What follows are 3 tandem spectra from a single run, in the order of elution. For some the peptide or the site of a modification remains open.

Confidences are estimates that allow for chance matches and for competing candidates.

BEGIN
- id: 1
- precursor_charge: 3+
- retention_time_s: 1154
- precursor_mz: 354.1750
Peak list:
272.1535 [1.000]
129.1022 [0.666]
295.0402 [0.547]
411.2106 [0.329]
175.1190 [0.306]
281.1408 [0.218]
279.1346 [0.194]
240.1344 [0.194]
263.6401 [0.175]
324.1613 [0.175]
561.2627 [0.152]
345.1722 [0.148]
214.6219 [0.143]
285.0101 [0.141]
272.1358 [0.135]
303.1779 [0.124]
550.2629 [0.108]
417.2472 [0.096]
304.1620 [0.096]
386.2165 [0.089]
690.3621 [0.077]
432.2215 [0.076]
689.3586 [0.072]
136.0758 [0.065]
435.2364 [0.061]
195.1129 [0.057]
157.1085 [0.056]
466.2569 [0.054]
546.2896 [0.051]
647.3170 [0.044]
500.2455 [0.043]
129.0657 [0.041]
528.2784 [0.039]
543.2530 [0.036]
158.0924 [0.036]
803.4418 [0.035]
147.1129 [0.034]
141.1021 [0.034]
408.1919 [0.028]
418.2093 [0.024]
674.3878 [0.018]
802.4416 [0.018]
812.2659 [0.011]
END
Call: unassigned

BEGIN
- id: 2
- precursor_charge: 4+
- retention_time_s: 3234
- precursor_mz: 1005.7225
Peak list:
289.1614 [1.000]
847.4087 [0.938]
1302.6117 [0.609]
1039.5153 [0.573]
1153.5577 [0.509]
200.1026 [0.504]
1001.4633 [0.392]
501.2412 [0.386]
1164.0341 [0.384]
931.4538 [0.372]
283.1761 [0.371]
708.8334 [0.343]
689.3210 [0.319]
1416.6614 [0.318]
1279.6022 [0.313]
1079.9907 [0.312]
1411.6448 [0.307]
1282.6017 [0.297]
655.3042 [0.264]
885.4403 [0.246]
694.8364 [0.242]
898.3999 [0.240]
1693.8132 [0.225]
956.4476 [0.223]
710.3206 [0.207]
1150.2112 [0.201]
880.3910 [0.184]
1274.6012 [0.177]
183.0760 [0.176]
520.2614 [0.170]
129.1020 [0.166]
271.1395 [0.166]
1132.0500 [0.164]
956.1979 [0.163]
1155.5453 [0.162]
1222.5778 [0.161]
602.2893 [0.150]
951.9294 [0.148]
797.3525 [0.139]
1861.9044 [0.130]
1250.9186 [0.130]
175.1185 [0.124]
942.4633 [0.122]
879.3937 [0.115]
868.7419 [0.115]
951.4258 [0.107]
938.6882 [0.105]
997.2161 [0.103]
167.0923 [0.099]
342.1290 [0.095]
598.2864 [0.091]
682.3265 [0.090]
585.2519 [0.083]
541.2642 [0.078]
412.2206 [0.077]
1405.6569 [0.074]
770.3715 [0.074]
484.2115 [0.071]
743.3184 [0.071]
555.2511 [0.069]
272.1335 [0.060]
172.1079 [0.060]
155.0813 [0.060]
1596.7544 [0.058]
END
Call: unknown

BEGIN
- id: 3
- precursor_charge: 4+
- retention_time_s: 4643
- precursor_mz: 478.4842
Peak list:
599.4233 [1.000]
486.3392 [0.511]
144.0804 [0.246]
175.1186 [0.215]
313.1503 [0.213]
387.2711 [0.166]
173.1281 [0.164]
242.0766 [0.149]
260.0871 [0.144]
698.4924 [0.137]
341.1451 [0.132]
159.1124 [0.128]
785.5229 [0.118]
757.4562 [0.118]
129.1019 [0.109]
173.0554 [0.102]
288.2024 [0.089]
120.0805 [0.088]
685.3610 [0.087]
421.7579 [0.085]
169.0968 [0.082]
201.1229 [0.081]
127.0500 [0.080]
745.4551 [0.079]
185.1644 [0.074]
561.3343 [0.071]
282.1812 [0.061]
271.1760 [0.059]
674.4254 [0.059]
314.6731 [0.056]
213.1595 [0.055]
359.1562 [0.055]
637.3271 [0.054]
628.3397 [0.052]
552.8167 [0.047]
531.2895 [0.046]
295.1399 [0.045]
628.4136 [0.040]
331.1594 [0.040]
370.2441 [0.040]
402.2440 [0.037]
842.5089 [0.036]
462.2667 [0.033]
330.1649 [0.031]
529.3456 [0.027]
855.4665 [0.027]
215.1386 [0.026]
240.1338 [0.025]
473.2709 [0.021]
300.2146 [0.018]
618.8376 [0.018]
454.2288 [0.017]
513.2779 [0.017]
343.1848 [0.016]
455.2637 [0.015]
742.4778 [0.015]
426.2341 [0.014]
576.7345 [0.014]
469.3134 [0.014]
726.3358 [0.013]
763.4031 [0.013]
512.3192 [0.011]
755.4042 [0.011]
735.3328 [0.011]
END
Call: unidentified
Seems to contain ions of: GDSVIVVLR (2+, m/z 479.29): b2 = 173.0554 | y1 = 175.1186 | b3 = 260.0871 | y2 = 288.2024 | b4 = 359.1562 | y3 = 387.2711 | y4 = 486.3392 | y5 = 599.4233 | y6 = 698.4924 | y7 = 785.5229

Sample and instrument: The study's record names Homo sapiens and Mus musculus. Protein digestion was performed with trypsin. Measurements were performed with Orbitrap Exploris 480 as the instrument.